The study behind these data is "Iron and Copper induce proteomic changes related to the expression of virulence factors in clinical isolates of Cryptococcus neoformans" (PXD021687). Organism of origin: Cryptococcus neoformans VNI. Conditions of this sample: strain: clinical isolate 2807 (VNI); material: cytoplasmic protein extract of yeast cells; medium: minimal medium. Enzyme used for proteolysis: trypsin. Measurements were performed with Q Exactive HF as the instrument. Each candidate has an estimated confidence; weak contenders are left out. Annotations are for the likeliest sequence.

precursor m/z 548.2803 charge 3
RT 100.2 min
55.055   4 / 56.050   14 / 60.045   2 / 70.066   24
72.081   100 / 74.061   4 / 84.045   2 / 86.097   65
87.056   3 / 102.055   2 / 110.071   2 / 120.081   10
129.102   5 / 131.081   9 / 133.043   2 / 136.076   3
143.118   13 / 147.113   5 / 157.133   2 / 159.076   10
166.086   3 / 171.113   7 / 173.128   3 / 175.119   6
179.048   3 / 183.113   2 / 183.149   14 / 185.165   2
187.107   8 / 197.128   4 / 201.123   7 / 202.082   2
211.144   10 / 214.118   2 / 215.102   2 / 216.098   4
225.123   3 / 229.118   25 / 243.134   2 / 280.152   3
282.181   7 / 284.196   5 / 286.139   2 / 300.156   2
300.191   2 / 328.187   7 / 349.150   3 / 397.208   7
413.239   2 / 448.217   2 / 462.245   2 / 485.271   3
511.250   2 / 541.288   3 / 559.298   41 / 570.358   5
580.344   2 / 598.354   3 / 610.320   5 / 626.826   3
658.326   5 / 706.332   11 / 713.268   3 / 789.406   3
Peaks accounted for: y(1) at 175.119; y(3) at 462.245; y(4) at 559.298; y(4)(2+) at 280.152; y(5) at 706.332; y(11)(2+) at 658.326; b(2) at 229.118; b(3) at 328.187; y(4)-18 at 541.288; a(2) at 201.123; a(3) at 300.191; PL-28 internal at 183.149; DV-28 internal at 187.107; VP internal at 197.128; PL internal at 211.144; NV internal at 214.118; DV internal at 215.102; PLA internal at 282.181; LAD internal at 300.156; PLAD internal at 397.208; PLADN internal at 511.250; PLADNV internal at 610.320; imm(P) at 70.066; imm(V) at 72.081; imm(T) at 74.061; imm(L/I) at 86.097; imm(N) at 87.056
Candidates:
- LDVPLADNVM(+15.99)PTWR: 0.90
Chemical formula: C73H115N19O22S
Precursor mass error: +0.4 ppm
Matched intensity: 71%
Bond coverage: 6 of 13
Protein's organism: Cryptococcus neoformans
Order not fixed by the main ion series: L1-D2, P4-V9, T12-W13